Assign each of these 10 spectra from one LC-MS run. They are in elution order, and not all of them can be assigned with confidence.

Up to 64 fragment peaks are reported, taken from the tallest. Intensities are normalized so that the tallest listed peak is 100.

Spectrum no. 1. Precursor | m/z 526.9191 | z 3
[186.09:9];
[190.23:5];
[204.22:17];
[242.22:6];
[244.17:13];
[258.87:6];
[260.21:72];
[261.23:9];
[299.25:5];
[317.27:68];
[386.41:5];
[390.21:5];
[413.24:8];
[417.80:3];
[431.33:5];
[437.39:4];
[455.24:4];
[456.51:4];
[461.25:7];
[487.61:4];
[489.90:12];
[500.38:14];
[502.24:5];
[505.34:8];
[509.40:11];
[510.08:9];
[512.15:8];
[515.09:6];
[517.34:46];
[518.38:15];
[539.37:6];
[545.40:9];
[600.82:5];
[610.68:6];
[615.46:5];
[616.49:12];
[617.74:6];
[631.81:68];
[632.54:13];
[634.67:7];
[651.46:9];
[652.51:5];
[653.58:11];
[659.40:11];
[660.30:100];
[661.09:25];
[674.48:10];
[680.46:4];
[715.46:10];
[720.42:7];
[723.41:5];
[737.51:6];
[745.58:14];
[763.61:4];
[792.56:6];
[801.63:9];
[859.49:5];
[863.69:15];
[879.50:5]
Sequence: C[+57.0215]REVAENC[+57.0215]K[+57.0215]DIK (confidence 35%) or C[+57.0215]REVAENC[+57.0215]KD[+57.0215]IK (confidence 30%)
Fragment ions for the first candidate: y2 at 260.21; b2-H2O at 299.25; b2 at 317.27; y6 2+ at 417.80; a4 or y8 2+ at 517.34; b4 at 545.40; b5 at 616.49; y10 2+ at 631.81; b10-H2O 2+ at 651.46; b10 2+ at 660.30; y5 at 720.42; b6 at 745.58; b7 at 859.49

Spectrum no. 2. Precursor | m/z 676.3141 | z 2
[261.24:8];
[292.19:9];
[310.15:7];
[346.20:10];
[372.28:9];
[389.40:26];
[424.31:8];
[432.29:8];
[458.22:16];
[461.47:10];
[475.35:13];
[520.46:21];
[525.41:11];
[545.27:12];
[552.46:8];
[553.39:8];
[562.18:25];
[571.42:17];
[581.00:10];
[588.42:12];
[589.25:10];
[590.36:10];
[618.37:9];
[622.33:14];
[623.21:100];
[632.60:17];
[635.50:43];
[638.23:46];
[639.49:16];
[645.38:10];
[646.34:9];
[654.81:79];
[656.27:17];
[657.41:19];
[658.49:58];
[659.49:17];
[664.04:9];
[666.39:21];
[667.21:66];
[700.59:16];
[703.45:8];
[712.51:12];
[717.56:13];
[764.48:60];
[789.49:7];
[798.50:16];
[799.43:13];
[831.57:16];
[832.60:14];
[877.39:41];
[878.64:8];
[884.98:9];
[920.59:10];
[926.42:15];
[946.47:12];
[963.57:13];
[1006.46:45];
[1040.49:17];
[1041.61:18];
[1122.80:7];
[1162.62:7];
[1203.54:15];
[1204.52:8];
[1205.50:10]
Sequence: unassigned

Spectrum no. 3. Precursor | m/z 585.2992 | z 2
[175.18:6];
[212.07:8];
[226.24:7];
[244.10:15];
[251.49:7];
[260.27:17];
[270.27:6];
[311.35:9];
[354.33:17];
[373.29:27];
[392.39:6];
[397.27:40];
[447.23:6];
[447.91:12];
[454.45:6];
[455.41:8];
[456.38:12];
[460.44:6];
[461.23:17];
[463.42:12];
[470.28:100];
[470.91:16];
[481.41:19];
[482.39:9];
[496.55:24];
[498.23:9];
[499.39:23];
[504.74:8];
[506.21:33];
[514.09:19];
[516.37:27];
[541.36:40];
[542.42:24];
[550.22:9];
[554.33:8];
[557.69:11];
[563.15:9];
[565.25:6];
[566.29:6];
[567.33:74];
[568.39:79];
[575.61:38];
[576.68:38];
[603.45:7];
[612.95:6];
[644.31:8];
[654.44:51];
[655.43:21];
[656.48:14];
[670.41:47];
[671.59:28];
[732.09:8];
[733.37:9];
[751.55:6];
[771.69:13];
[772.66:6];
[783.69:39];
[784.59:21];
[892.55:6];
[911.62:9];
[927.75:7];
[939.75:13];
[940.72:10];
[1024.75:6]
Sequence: [+43.0058]-TNQESAVHLK (confidence 80%)
Fragment ions: y2 at 260.27; y7 2+ at 392.39; y3 at 397.27; y8 2+ at 456.38; y4 at 496.55; b4-H2O at 498.23; b4-NH3 at 499.39; b4 at 516.37; y5 at 567.33; b5 at 603.45; y6 at 654.44; y6 isotope at 655.43; y7 at 783.69; y7 isotope at 784.59; b8-H2O at 892.55; y8 at 911.62

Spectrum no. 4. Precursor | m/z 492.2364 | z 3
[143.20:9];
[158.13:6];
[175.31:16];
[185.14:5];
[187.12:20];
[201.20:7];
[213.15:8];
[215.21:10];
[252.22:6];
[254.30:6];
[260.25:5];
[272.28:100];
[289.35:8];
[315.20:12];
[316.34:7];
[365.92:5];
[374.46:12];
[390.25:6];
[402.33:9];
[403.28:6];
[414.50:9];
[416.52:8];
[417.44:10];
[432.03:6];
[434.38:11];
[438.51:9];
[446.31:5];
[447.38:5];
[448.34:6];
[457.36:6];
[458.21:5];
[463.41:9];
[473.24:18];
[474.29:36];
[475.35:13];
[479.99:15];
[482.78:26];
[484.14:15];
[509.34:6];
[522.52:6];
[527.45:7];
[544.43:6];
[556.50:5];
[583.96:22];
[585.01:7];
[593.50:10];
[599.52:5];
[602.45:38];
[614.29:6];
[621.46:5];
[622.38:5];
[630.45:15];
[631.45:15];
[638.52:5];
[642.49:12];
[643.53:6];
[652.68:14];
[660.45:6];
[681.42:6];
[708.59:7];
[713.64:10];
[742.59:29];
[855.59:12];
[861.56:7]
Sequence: no confident match

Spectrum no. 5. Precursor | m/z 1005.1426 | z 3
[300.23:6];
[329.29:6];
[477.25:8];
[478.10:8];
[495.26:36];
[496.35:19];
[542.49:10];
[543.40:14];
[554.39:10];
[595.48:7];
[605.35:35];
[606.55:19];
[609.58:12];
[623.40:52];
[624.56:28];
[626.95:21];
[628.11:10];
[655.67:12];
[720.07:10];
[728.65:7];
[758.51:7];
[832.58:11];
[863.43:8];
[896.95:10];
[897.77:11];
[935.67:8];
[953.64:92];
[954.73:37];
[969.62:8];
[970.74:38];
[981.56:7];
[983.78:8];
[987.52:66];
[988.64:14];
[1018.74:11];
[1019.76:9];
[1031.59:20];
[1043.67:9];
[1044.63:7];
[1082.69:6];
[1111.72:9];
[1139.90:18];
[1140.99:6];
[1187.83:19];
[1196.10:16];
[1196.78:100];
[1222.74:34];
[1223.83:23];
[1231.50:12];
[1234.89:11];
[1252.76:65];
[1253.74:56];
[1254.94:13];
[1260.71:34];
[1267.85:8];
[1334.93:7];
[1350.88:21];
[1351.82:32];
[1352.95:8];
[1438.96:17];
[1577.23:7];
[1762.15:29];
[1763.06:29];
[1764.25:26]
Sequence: no peptide assigned

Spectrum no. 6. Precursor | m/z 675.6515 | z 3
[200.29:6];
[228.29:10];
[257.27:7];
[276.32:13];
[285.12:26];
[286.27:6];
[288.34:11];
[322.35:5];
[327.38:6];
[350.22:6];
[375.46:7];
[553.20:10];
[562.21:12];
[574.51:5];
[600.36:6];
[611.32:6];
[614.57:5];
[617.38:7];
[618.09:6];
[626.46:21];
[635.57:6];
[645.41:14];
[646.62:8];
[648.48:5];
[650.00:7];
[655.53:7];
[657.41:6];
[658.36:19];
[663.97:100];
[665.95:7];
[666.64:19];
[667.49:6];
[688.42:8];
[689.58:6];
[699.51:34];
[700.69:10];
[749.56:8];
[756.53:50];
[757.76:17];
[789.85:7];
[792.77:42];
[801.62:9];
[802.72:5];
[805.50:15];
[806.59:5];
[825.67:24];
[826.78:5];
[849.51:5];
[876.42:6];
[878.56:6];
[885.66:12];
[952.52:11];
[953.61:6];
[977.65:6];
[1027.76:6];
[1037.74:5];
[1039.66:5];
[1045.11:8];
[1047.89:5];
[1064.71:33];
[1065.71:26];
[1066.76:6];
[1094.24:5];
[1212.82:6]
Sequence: [+43.0058]-AADKDTC[+57.0215]FSTEGPNLVTR (confidence 45%) or AADK[+43.0058]DTC[+57.0215]FSTEGPNLVTR (confidence 35%)
Fragment ions for the first candidate: y2 at 276.32; y3 at 375.46; a6 at 617.38; b11-H2O 2+ at 626.46; b11 2+ at 635.57; b6 at 645.41; b12 2+ at 663.97; y6 at 699.51; y6 isotope at 700.69; y7 at 756.53; b7 at 805.50; b7 isotope at 806.59; y8 at 885.66; b8 at 952.52; b8 isotope at 953.61; b9 at 1039.66

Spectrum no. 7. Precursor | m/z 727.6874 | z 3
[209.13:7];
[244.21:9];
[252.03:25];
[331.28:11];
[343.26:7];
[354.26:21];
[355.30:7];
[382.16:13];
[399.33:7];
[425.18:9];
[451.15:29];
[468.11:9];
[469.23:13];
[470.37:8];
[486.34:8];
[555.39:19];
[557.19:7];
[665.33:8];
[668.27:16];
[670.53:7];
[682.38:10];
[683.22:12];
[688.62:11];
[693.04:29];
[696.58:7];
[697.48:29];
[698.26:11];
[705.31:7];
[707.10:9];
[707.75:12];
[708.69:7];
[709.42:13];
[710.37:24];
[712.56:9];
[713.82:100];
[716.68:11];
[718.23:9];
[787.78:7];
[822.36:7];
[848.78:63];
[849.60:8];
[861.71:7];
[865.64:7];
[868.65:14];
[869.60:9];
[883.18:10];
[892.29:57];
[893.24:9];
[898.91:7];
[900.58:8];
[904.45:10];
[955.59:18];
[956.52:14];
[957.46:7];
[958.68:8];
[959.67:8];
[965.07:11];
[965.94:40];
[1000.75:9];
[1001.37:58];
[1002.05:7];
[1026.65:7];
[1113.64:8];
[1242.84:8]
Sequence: [+43.0058]-HAFSPVASVESASGETLHSPK (confidence 85%)
PTMs: carbamylation on the N-terminus
Matched intensity: 43%
Fragment ions: y2 at 244.21; b2 at 252.03; y3 at 331.28; y10 3+ at 343.26; b3 at 399.33; y4 or b4-H2O at 468.11; b4 at 486.34; a5 at 555.39; y6 or b6 at 682.38; b8-H2O at 822.36; y17 2+ at 848.78; y8 at 868.65; y8 isotope at 869.60; y18-H2O 2+ at 883.18; y18 2+ at 892.29; y9 at 955.59; y9 isotope at 956.52; y19 2+ at 965.94; y20 2+ at 1001.37; y10 at 1026.65; y11 at 1113.64; y12 at 1242.84

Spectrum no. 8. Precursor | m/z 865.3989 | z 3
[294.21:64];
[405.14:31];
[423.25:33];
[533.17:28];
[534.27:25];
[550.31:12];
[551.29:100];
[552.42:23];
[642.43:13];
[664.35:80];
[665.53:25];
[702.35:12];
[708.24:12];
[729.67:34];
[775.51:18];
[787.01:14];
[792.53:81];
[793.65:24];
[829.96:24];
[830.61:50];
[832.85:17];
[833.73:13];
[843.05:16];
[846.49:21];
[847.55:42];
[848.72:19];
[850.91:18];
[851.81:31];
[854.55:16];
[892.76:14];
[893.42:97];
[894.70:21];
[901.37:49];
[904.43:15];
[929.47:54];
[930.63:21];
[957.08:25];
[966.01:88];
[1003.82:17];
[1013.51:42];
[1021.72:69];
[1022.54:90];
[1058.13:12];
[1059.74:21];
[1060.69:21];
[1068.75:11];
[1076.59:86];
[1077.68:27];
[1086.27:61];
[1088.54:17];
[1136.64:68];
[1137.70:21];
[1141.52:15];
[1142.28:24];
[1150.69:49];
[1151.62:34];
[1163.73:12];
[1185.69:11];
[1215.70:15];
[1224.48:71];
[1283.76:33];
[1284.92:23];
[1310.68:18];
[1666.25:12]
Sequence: RAGAEGSSN[+0.9840]VFSM[+15.9949]FDQTQIQEFK (confidence 35%) or RAGAEGSSNVFSM[+15.9949]FDQTQIQEFK as its M+1 isotope (confidence 25%) or RAGAEGSSNVFSM[+15.9949]FDQTQ[+0.9840]IQEFK (confidence 10%) or RAGAEGSSNVFSM[+15.9949]FDQ[+0.9840]TQIQEFK (confidence 10%)
Fragment ions for the first candidate: y2 at 294.21; y3 at 423.25; y4 at 551.29; y4 isotope at 552.42; y10 2+ at 642.43; y5 at 664.35; y5 isotope at 665.53; b14 2+ at 729.67; y6-NH3 at 775.51; y6 at 792.53; y6 isotope at 793.65; y13 2+ at 832.85; b16 2+ at 851.81; y7 at 893.42; b18-H2O 2+ at 957.08; b18 2+ at 966.01; b19-H2O 2+ at 1013.51; y8 at 1021.72; b19 2+ at 1022.54; b20 2+ at 1086.27; y9 at 1136.64; y9 isotope at 1137.70; b21-H2O 2+ at 1142.28; b22-H2O 2+ at 1215.70; b22 2+ at 1224.48; y10 at 1283.76; y10 isotope at 1284.92

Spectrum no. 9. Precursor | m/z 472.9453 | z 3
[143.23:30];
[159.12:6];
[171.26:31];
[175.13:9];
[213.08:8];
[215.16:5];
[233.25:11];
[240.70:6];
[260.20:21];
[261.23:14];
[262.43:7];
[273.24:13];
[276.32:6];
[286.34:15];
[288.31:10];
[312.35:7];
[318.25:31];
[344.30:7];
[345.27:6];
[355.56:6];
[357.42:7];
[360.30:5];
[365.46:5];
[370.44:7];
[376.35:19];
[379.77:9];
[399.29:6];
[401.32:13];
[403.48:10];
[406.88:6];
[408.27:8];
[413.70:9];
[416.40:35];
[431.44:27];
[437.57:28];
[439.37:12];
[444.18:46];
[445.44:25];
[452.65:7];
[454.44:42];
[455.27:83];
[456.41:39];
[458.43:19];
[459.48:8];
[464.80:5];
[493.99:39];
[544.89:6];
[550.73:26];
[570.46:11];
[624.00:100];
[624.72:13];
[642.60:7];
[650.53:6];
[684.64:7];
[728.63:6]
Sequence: GLFIIDDK[+57.0215]GILR (confidence 40%) or GLFIIDD[+57.0215]KGILR (confidence 25%) or GLFIID[+57.0215]DKGILR (confidence 5%)
Fragment ions for the first candidate: a2 at 143.23; b2 at 171.26; y1 at 175.13; y2 at 288.31; b3 at 318.25; y6 2+ at 379.77; y3 at 401.32; y10 3+ at 416.40; b4 at 431.44; y7 2+ at 437.57; y4 at 458.43; y4 isotope at 459.48; y8 2+ at 493.99; y9 2+ at 550.73; y10 2+ at 624.00

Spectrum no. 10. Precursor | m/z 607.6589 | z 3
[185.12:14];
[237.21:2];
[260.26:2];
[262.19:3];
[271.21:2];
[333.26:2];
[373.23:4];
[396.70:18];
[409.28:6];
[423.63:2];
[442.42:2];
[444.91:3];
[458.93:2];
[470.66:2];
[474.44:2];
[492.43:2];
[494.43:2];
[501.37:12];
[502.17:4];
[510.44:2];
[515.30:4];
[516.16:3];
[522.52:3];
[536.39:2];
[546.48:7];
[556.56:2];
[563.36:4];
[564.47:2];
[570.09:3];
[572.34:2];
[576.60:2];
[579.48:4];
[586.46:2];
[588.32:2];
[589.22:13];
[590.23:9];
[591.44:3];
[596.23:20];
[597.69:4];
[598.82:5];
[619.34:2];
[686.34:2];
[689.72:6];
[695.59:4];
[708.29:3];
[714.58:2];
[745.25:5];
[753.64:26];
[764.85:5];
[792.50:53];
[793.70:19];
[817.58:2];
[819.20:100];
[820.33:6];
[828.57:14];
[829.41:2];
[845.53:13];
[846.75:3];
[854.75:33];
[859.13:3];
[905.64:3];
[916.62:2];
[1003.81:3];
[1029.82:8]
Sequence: [+57.0215]-KSADTLWGIQKELQF (confidence 25%) or KSAD[+57.0215]TLWGIQKELQF (confidence 10%) or K[+57.0215]SADTLWGIQKELQF (confidence 5%)
Fragment ions for the first candidate: y6 2+ at 396.70; b9 2+ at 515.30; y4 at 536.39; b10 2+ at 579.48; y6 at 792.50; b14 2+ at 828.57; y7 at 905.64; b8 at 916.62

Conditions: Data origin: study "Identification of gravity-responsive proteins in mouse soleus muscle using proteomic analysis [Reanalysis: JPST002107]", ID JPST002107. organism=Mus musculus. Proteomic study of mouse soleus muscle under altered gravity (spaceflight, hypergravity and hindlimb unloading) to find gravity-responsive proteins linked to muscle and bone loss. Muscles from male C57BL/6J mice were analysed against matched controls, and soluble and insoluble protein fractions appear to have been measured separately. The sample: strain: C57BL/6J; material: soleus muscle; treatment: spaceflight. Protein cleavage by trypsin. What were the spectra measured on? LTQ Orbitrap Elite. The fragment scans are low resolution (about ±0.5 m/z).